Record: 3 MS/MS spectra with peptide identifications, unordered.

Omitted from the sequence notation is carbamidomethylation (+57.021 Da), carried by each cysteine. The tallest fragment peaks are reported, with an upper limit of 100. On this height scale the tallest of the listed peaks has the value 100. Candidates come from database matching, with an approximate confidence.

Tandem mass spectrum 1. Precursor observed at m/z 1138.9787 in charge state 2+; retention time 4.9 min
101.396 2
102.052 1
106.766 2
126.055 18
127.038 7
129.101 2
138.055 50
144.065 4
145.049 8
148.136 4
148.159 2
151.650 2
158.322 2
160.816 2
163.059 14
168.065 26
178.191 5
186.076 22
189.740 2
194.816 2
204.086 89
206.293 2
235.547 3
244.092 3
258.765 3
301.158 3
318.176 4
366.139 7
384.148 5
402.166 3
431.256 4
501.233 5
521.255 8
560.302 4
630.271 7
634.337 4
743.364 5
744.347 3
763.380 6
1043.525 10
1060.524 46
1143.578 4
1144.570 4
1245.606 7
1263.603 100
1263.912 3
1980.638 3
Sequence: DQSAVEIGN(HexNAc2Hex5)K, 0.90
Chemical formula: C89H149N15O53
Theoretical neutral mass: 2275.9425 Da
Peaks accounted for:
Y1 1263.603
oxonium HexNAc 204.086
oxonium HexNAc fragment 138.055
Y0 1060.524
oxonium HexNAc-2H2O 168.065
oxonium HexNAc-H2O 186.076
b6 630.271
oxonium HexHexNAc 366.139
b4-H2O 384.148
b5 501.233
b7 743.364
y4 431.256
y3 318.176
y5 560.302
oxonium HexNAc fragment 144.065
b2 244.092
b4 402.166
y1-H2O 129.101

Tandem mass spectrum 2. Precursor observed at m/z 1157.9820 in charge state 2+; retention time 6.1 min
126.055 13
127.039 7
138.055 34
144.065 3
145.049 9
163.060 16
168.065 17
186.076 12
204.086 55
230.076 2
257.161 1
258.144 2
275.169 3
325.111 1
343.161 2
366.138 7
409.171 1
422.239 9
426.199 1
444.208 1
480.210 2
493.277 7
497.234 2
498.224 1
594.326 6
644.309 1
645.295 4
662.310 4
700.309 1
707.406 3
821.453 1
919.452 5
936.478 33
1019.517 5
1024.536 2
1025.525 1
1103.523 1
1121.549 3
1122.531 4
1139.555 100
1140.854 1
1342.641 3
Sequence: DN(HexNAc2Hex6)LTAFQK, 0.90
Chemical formula: C93H151N13O54
Theoretical neutral mass: 2313.9469 Da
Peaks accounted for:
Y1 1139.555
oxonium HexNAc 204.086
oxonium HexNAc fragment 138.055
Y0 936.478
oxonium HexNAc-2H2O 168.065
oxonium HexNAc-H2O 186.076
y3 422.239
y4 493.277
oxonium HexHexNAc 366.138
y5 594.326
b6 662.310
b6-NH3 645.295
Y2 1342.641
y2 275.169
oxonium HexNAc fragment 144.065
y6 707.406
b5-H2O 497.234
b3 343.161
y2-NH3 258.144
b2 230.076
b4 444.208
b6-H2O 644.309
y2-H2O 257.161
y7 821.453
b4-H2O 426.199
b5-NH3 498.224

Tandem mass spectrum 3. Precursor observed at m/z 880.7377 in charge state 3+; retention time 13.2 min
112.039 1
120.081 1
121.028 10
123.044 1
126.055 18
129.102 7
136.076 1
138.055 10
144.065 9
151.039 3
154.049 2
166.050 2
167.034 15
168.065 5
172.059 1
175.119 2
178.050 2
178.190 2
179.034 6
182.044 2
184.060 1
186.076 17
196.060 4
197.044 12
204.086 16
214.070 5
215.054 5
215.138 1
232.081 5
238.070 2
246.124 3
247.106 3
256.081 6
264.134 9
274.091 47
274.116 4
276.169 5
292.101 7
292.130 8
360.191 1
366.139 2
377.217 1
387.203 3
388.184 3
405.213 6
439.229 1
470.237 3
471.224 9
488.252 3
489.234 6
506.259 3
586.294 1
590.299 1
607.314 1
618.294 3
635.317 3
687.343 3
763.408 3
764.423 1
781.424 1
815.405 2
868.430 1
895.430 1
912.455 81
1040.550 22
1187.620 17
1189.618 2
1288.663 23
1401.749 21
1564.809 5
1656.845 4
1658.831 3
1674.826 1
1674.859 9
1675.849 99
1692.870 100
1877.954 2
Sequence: QYLTFKPQTFTYR with O-linked sugar of composition HexNAc1Hex1NeuAc2 (+947.323 Da); the site is not settled, 0.90
Peaks accounted for:
Y0 1692.870
y7 912.455
oxonium NeuAc-H2O 274.091
y10 1288.663
y8 1040.550
y11 1401.749
y9 1187.620
oxonium HexNAc-H2O 186.076
oxonium HexNAc 204.086
oxonium HexNAc fragment 138.055
a2 264.134
oxonium HexNAc fragment 144.065
b2 292.130
oxonium NeuAc 292.101
b3 405.213
b4-NH3 489.234
internal FK 276.169
y12 1564.809
oxonium HexNAc-2H2O 168.065
b2-H2O 274.116
b4 506.259
b4-H2O 488.252
b5-H2O 635.317
y5 687.343
b3-NH3 388.184
b3-H2O 387.203
b6-H2O 763.408
y6 815.405
oxonium HexHexNAc 366.139
y1 175.119
imm F 120.081
y3 439.229
internal LT 215.138
y7-NH3 895.430
imm Y 136.076
y4 586.294
a3 377.217
b6 781.424

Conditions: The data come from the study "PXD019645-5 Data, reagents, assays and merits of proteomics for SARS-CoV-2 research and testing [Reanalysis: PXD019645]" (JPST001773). Proteins were proteolysed with trypsin. Analysis was carried out on Orbitrap Fusion Lumos.